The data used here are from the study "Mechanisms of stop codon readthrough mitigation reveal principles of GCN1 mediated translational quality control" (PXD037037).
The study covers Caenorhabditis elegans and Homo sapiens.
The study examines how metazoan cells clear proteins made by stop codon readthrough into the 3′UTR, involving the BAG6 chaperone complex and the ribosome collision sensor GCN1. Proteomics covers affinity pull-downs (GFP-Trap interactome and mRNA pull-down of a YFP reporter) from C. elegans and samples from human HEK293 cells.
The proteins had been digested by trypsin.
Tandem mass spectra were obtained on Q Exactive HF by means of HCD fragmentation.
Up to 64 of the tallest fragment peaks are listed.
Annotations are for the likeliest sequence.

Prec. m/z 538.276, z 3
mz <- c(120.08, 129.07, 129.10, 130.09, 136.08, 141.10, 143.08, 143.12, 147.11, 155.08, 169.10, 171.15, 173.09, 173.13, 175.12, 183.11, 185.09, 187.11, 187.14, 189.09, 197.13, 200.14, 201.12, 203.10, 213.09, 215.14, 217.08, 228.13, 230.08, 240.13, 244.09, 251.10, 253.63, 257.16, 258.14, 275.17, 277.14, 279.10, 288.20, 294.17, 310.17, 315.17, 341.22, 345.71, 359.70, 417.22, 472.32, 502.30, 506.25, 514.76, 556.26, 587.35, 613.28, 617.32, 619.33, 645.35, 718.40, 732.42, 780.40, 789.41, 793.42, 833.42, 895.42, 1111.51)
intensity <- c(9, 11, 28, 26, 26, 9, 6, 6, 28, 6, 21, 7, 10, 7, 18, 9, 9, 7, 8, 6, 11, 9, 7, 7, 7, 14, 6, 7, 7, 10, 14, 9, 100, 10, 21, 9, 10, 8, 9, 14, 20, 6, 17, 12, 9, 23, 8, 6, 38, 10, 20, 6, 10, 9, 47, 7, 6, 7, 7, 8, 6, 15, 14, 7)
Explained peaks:
  147.11 y1+
  275.17 y2+
  502.30 y4+
  617.32 y5+
  780.40 y6+
  895.42 y7+
  294.17 b2+
  506.25 b4+
  253.63 b4++
  619.33 b5+
  310.17 b5++
  718.40 b6+
  359.70 b6++
  833.42 b7+
  417.22 b7++
  1111.51 b9+
  556.26 b9++
  613.28 b10++
  129.10 y1-H2O+
  130.09 y1-NH3+
  257.16 y2-H2O+
  258.14 y2-NH3+
  277.14 b2-NH3+
  187.11 b3-H2O++
  185.09 internal PD-CO
  200.14 internal NL-CO
  213.09 internal PD
  228.13 internal NL
  230.08 internal DN
  251.10 internal DY-CO
  279.10 internal DY
  136.08 immonium Y
Shortlist:
* HRPDLVDYDNLQK, 99%
Chemical formula: C70H109N21O23
Matched intensity: 66%
Bond coverage: 10 of 12
Protein: Spectrin beta chain (unc-70, E0AHA7)
Order not shown by the fragments: H1-R2, P3-D4